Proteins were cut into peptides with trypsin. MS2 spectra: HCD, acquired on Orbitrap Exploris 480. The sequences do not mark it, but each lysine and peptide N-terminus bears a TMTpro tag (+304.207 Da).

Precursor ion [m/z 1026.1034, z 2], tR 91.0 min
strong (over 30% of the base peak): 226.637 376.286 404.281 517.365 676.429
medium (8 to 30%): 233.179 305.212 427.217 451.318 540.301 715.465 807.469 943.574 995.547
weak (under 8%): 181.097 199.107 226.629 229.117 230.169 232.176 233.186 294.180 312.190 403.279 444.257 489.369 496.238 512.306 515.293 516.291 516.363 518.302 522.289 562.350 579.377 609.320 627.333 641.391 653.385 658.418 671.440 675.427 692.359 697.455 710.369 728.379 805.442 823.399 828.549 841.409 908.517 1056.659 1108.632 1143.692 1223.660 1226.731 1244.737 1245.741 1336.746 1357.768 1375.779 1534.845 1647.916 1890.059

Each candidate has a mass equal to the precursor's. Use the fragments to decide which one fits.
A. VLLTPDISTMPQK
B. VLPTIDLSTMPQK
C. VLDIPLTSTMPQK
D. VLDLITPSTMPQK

B (VLPTIDLSTMPQK). Ion matches (b and y): 18 for A, 20 for B, 14 for C and 14 for D.

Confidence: 99%
Fragment ions:
181.10  int PT-H2O
199.11  int PT
229.12  int ID
294.18  int LPT-H2O
305.21  tag ion
312.19  int LPT
376.29  a1+
404.28  b1+
427.22  int PTID
451.32  y1+
489.37  a2+
517.37  b2+
540.30  int PTIDL
562.35  y2-NH3+
579.38  y2+
627.33  int PTIDLS
658.42  y3-H2O+
676.43  y3+
697.46  b4-H2O+
715.47  b4+
807.47  y4+
828.55  b5+
908.52  y5+
943.57  b6+
995.55  y6+
1056.66  b7+
1108.63  y7+
1143.69  b8+
1223.66  y8+
1226.73  b9-H2O+
1244.74  b9+
1245.74  b9+ iso1
1336.75  y9+
1357.77  b10-H2O+
1375.78  b10+
1534.85  y11+
1647.92  y12+